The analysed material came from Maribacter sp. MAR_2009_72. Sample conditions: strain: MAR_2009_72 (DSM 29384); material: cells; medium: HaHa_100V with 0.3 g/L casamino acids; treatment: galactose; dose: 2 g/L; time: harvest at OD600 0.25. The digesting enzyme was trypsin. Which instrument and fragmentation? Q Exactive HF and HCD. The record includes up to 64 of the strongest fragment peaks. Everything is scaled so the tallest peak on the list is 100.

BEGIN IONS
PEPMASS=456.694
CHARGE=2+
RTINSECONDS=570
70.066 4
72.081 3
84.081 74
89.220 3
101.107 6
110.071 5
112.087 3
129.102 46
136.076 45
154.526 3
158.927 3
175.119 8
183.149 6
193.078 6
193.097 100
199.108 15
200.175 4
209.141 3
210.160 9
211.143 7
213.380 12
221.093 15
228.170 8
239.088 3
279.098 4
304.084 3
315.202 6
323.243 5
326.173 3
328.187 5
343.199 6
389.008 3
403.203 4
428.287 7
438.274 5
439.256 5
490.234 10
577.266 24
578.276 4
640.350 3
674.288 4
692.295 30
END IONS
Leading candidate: GYDSSNNR
Posterior probability: 0.99
Modified residues: none | Formula: C35H53N13O16 | Calculated mass: 911.3733 Da | Share of listed intensity explained: 47% | Bonds covered: 5 of 7 | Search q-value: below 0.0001 | Measured neutral mass: 911.373 Da | Order not fixed by the main ion series: G1-Y2
Marked peaks: 112.09 (immonium R-NH3) | 136.08 (immonium Y) | 175.12 (y1) | 193.10 (a2) | 221.09 (b2) | 279.10 (internal YD) | 403.20 (y3) | 490.23 (y4) | 577.27 (y5) | 674.29 (y6-H2O) | 692.30 (y6)